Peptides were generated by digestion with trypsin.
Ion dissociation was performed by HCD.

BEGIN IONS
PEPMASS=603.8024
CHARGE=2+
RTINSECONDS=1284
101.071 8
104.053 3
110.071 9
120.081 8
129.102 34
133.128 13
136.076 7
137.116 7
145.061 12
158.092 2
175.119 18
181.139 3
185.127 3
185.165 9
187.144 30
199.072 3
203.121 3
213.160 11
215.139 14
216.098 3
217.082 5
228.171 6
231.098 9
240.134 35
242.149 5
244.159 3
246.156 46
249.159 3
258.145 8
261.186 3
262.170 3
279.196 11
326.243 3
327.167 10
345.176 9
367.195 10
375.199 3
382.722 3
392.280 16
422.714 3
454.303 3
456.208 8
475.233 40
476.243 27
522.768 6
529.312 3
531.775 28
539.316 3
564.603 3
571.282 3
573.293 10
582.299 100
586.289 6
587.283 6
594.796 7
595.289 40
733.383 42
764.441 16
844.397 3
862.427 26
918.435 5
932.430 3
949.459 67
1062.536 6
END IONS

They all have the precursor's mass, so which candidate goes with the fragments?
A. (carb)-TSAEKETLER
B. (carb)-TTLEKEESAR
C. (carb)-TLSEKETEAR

(carb)-TLSEKETEAR, choice C. The b and y ions that match come to 4 for A, 5 for B and 14 for C.

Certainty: 99%
Peaks accounted for: y1 175.119; y2 246.156; y3 375.199; y4 476.243; y6 733.383; y6++ 367.195; y7 862.427; y8 949.459; y8++ 475.233; y9 1062.536; y9++ 531.775; b1 145.061; b2 258.145; b3 345.176; y1-NH3 158.092; y5-H2O 587.283; y7-H2O++ 422.714; y8-NH3 932.430; y9-H2O++ 522.768; b2-H2O 240.134; b3-H2O 327.167; b4-H2O 456.208; precursor-H2O++ 594.796; precursor-NH3++ 595.289; internal SE-H2O 199.072; internal SE 217.082; internal ET 231.098